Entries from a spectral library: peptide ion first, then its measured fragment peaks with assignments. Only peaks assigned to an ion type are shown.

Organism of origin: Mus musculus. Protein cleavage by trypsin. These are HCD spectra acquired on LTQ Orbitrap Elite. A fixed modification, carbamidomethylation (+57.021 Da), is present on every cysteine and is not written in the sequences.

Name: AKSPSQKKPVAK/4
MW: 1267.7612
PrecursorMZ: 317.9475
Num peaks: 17
129.102 100 y1-18
130.086 19 y1-17
147.113 45 y1
159.113 2 y3^2
183.113 4 b2-17
200.139 10 b2
201.123 10 y2-17
207.639 4 y4^2
218.149 10 y2
287.174 3 b3
328.207 7 y9^3
355.692 3 b7-17^2
357.217 4 y10^3
414.271 10 y4
443.279 5 y8^2
491.806 5 y9^2
542.370 2 y5
Probability correct: 0.99